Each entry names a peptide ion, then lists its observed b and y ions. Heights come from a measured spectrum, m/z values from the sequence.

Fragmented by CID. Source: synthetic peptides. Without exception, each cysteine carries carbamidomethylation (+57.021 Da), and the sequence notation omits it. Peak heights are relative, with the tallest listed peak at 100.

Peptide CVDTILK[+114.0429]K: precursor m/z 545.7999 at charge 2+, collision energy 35
  260.106|24 = b2
  358.737|2 = y5++
  375.133|20 = b3
  389.251|26 = y2
  416.250|3 = y6++
  465.785|1 = y7++
  476.181|12 = b4
  502.335|63 = y3
  589.265|9 = b5
  615.419|24 = y4
  702.349|7 = b6
  716.466|27 = y5
  831.493|100 = y6
  930.562|2 = y7
  944.487|15 = b7

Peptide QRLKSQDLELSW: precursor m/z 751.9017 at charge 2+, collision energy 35
  285.167|12 = b2
  292.129|26 = y2
  371.222|5 = b6++
  398.251|18 = b3
  405.213|14 = y3
  428.735|9 = b7++
  485.277|16 = b8++
  526.346|49 = b4
  534.256|12 = y4
  549.799|37 = b9++
  553.280|5 = y9++
  606.341|61 = b10++
  609.822|5 = y10++
  613.378|18 = b5
  647.340|35 = y5
  649.857|100 = b11++
  687.872|18 = y11++
  741.437|11 = b6
  762.367|5 = y6
  856.464|63 = b7
  890.425|7 = y7
  969.548|53 = b8
  977.457|12 = y8
  1098.590|60 = b9
  1105.552|5 = y9
  1211.674|33 = b10
  1218.636|11 = y10
  1298.706|7 = b11

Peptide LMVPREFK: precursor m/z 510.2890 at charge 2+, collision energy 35
  147.113|1 = y1
  245.132|38 = b2
  294.181|39 = y2
  299.181|3 = b5++
  338.692|5 = y5++
  344.200|6 = b3
  388.227|36 = y6++
  423.224|4 = y3
  437.236|3 = b7++
  441.253|1 = b4
  453.747|16 = y7++
  579.325|3 = y4
  597.354|2 = b5
  676.378|100 = y5
  726.397|62 = b6
  775.446|50 = y6
  873.465|12 = b7
  906.487|6 = y7

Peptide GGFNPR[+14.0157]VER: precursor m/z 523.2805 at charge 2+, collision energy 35
  175.119|42 = y1
  262.119|28 = b3
  287.177|2 = y4++
  304.162|8 = y2
  335.703|27 = y5++
  376.162|8 = b4
  392.725|7 = y6++
  403.230|20 = y3
  436.225|1 = b8++
  466.259|10 = y7++
  473.214|1 = b5
  643.331|7 = b6
  670.399|4 = y5
  742.399|6 = b7
  871.442|100 = b8

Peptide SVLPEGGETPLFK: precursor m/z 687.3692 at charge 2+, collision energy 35
  300.192|5 = b3
  504.318|4 = y4
  537.777|100 = y10++
  583.309|2 = b6
  594.319|33 = y11++
  605.366|2 = y5
  734.408|1 = y6
  769.373|1 = b8
  791.430|2 = y7
  848.451|6 = y8
  870.420|4 = b9
  977.494|2 = y9
  1074.547|31 = y10
  1187.631|1 = y11
  1227.626|2 = b12